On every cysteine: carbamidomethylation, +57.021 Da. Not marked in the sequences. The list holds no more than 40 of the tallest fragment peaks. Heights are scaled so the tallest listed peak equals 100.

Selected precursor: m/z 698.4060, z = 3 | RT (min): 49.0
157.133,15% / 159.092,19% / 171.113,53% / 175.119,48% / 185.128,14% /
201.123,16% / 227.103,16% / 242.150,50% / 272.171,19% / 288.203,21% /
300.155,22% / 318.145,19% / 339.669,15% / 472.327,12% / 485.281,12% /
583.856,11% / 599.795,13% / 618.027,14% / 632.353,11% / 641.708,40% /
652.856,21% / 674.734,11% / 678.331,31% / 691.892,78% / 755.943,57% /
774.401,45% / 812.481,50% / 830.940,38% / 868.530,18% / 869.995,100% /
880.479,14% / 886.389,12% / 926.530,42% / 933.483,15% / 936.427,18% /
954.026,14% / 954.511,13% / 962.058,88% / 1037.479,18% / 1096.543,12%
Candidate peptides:
- AVALDLKSEAARPAVEALLR (99%)
Modified residues: none; Calculated mass: 2092.2004 Da; Mass error: -2.0 ppm; Backbone bonds with an ion: 11 of 19; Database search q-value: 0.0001; From protein: Acyl-CoA transferases/carnitine dehydratase (FRAAL4675, Q0RGR9); Measured neutral mass: 2092.196 Da
Explained peaks:
mz,ion
157.133,int AL-CO
171.113,b2
175.119,y1
185.128,int AL
242.150,b3
288.203,y2
300.155,int ALD
472.327,y4
583.856,y11^2
618.027,y17^3
641.708,y18^3
691.892,y13^2
755.943,y14^2
812.481,y15^2
868.530,y8
869.995,y16^2
926.530,y17^2
962.058,y18^2

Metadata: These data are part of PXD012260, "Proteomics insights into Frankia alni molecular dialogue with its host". Taxonomy: Frankia alni ACN14a. The sample: strain: ACN14a. Digestion: trypsin. The mass spectrometer used for acquisition was Q Exactive.